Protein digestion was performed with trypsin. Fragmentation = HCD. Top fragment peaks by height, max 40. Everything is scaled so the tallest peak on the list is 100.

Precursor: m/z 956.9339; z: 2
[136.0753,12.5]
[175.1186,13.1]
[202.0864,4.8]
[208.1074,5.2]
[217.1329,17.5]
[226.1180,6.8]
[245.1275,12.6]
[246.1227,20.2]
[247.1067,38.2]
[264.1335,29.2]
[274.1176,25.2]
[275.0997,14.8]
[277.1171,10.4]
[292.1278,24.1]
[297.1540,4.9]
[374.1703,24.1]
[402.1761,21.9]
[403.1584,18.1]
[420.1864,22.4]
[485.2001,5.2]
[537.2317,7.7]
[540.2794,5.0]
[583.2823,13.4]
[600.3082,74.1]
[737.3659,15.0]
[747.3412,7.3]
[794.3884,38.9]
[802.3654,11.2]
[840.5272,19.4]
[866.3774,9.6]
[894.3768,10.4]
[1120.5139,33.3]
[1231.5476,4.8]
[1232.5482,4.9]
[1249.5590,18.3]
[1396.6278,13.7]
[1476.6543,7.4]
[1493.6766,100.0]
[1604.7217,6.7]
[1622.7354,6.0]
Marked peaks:
| m/z | ion |
|---|---|
| 175.1186 | y1 |
| 600.3082 | y5 |
| 737.3659 | y6 |
| 794.3884 | y7 |
| 1120.5139 | y9 |
| 1249.5590 | y10 |
| 1396.6278 | y11 |
| 1493.6766 | y12 |
| 747.3412 | y12++ |
| 292.1278 | b2 |
| 420.1864 | b3 |
| 583.2823 | y5-NH3 |
| 1231.5476 | y10-H2O |
| 1476.6543 | y12-NH3 |
| 1604.7217 | y13-NH3 |
| 802.3654 | y13-H2O++ |
| 274.1176 | b2-H2O |
| 275.0997 | b2-NH3 |
| 402.1761 | b3-H2O |
| 403.1584 | b3-NH3 |
| 264.1335 | a2 |
| 217.1329 | PF-CO internal |
| 226.1180 | QP internal |
| 245.1275 | PF internal |
| 277.1171 | FE internal |
| 297.1540 | PQA internal |
| 374.1703 | PFE internal |
| 537.2317 | PFEY internal |
| 136.0753 | imm. Y |
| 1232.5482 | y10-H2O isotope |
ID: QYQPFEYYGHPQAER (99%)
Modified residues: none
Elemental formula: C88H117N23O26
Mass error: -0.4 ppm
Share of listed intensity explained: 83%
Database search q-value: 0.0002